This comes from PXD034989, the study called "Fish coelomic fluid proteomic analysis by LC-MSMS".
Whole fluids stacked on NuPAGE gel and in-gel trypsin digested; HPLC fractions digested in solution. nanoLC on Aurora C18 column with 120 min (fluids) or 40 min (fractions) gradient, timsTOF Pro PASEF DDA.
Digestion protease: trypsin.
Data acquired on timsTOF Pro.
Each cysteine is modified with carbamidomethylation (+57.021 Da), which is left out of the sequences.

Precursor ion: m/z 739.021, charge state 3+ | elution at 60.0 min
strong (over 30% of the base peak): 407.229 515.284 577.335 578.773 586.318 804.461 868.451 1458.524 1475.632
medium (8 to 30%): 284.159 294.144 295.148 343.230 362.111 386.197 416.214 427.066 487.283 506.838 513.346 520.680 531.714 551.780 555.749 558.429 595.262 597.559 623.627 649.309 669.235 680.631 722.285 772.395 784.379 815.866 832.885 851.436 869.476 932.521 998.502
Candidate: VTTNVAWGTECQQYAVIM[+15.9949]K (high)
Mods: oxidation on M18
Theoretical neutral mass: 2214.0449 Da
Intensity explained: 50%
Cleavages seen: 10 of 18
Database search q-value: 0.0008
Stretches of unproven order: V1-N4, G8-E10, C11-Q12, A15-V16, M18-K19
Fragment annotation: y5 577.335, b6 586.318, y9²⁺ 578.773, y7 868.451, b5 515.284, y3 407.229, y7-CH4SO 804.461, b13 1475.632, b4 416.214, y2 294.144, y3-CH4SO 343.230, b7 772.395, b3-H2O 284.159, a5 487.283, y7-NH3 851.436